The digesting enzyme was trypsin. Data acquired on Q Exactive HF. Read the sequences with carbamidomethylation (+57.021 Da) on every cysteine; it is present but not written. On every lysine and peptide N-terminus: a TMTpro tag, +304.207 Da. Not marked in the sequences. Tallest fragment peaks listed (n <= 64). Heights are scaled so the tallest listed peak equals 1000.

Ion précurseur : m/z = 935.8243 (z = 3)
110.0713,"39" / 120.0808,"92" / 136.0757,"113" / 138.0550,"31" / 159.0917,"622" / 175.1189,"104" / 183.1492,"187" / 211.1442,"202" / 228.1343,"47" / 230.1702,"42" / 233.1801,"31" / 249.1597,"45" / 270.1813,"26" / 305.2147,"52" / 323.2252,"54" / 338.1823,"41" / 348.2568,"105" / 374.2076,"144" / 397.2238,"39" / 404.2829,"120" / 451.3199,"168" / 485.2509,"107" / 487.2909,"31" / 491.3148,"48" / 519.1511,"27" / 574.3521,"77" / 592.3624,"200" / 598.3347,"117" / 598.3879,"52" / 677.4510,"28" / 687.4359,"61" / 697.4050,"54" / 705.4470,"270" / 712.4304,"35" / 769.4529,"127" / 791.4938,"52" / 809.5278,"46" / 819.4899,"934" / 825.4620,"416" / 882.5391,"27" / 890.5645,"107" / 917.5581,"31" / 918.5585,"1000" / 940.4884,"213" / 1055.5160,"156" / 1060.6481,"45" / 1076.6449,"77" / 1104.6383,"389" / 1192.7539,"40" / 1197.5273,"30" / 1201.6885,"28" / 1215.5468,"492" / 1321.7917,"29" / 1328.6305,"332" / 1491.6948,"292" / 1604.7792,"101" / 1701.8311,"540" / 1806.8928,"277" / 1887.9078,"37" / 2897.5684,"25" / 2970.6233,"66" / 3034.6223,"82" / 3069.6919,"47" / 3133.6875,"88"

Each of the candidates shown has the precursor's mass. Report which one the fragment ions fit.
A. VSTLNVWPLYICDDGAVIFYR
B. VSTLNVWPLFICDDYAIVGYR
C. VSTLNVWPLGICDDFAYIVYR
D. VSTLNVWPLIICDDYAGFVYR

A fits best. In terms of matched b and y ions, the counts are 22 for A, 14 for B, 14 for C and 14 for D.

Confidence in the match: very strong
Peak identities: immonium F 120.0808, immonium Y 136.0757, immonium W 159.0917, y1 175.1189, int PL-CO 183.1492, int PL 211.1442, int LN 228.1343, cleaved tag 305.2147, y2 338.1823, int PLY 374.2076, int WPL 397.2238, b1 404.2829, y3 485.2509, int PLYI 487.2909, b2 491.3148, b3-H2O 574.3521, b3 592.3624, y4 598.3347, a4 677.4510, b4-H2O 687.4359, y5 697.4050, b4 705.4470, a5 791.4938, b5 819.4899, y7 825.4620, a6 890.5645, b6 918.5585, y8 940.4884, y9 1055.5160, a7 1076.6449, b7 1104.6383, y10-H2O 1197.5273, b8 1201.6885, y10 1215.5468, y11 1328.6305, y12 1491.6948, y13 1604.7792, y14 1701.8311, y15 1887.9078